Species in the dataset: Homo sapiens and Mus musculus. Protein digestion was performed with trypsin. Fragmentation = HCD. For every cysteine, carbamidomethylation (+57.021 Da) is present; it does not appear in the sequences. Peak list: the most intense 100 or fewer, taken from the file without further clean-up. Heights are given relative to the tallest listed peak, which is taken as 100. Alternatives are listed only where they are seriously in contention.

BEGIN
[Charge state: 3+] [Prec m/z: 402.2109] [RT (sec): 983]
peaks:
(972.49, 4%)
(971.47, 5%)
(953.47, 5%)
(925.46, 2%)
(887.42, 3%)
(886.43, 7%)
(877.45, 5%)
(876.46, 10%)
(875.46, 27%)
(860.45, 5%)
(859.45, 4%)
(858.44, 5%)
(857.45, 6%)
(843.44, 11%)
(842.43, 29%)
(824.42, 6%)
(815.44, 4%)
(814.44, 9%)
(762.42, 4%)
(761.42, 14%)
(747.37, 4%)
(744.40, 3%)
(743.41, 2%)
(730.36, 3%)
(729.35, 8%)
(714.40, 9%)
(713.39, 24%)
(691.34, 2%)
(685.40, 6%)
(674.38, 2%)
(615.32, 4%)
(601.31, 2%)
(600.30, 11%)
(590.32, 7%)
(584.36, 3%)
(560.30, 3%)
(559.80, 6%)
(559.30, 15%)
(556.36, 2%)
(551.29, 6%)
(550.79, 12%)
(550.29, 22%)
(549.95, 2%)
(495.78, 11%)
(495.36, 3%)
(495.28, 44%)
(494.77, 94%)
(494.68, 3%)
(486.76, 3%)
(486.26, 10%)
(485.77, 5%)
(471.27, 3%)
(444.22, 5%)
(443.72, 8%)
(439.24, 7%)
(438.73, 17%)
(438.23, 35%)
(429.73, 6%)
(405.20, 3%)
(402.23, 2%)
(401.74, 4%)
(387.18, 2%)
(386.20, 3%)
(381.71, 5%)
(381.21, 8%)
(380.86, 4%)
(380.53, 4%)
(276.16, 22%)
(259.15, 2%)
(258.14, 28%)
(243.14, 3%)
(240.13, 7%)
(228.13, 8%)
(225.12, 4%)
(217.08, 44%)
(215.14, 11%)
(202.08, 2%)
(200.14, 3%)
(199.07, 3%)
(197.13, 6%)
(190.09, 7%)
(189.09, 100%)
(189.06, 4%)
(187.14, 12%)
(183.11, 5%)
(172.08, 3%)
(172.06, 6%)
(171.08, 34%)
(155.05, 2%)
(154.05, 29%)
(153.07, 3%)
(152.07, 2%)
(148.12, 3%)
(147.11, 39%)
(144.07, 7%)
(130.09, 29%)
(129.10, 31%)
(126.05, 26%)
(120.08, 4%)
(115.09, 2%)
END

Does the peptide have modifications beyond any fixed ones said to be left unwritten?
No, nothing to report.

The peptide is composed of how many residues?
10 amino acid residues.

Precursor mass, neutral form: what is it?
First m/z − 1.00728, then × 3: 1203.611 Da.

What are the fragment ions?
y1-H2O (129.10), y1-NH3 (130.09), y1 (147.11), y1 iso1 (148.12), a2 (189.09), a2 iso1 (190.09), b2-H2O (199.07), LN-CO internal (200.14), NS internal (202.08), EL-CO internal (215.14), b2 (217.08), EL-H2O internal (225.12), LN internal (228.13), EL internal (243.14), y2-H2O (258.14), y2-H2O iso1 (259.15), y2 (276.16), y6++ (381.21), y3-H2O (387.18), y3 (405.20), y7++ (438.23), y7++ iso1 (438.73), y7++ iso2 (439.24), LNSR internal (471.27), y8-H2O++ (485.77), y8-NH3++ (486.26), y8-NH3++ iso1 (486.76), y8++ (494.77), y8++ iso1 (495.28), y8++ iso2 (495.78), y9-H2O++ (550.29), y9-H2O++ iso1 (550.79), y9-H2O++ iso2 (551.29), y9++ (559.30), y9++ iso1 (559.80), y9++ iso2 (560.30), y5 (674.38), y6-H2O (743.41), y6 (761.42), y6 iso1 (762.42), y7-H2O (857.45), y7-NH3 (858.44), y7 (875.46), y7 iso1 (876.46)

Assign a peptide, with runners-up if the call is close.
SELNSRLEEK (confidence 99%)

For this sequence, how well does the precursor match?
The calculated value is m/z 402.2105, and the resulting error is +1.1 ppm.

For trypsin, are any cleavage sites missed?
1 missed: after R6.

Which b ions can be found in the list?
b2.

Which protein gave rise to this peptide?
Protein RUFY3 (RUFY3, Q7L099, Homo sapiens), residues 423 to 432; it is shared, with other genes numbering 1.